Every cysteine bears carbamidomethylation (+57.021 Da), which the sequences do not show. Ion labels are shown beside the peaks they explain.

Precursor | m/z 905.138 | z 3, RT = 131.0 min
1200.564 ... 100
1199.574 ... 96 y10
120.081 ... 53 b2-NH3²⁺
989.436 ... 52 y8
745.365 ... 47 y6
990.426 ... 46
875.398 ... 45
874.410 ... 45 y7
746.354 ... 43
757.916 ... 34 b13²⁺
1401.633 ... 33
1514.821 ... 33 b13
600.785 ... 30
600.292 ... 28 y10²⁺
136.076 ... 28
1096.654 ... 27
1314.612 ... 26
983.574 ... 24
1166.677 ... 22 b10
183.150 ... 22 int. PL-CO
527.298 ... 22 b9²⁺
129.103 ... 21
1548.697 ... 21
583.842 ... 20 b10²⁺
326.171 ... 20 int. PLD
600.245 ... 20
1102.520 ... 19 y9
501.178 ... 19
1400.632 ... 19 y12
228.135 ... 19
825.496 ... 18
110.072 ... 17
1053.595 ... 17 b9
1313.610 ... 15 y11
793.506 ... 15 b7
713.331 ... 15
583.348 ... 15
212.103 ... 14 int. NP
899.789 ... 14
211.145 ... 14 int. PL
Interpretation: VRKPVNVQ(deam)MLFSNPLDEPVRDCV
Assignment confidence: moderate, 80%
Lower-ranked matches: VRKPVN(deam)VQMLFSNPLDEPVRDCV, very low, 5%
Same sequence; the site is what is uncertain.
Protein match: Protein-glutamine gamma-glutamyltransferase E (TGM3, Q08188)
Position in protein: 607-629
Species: Homo sapiens
Measured neutral mass: 2712.392 Da

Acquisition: The specimen is from Homo sapiens. Fragmentation type: HCD.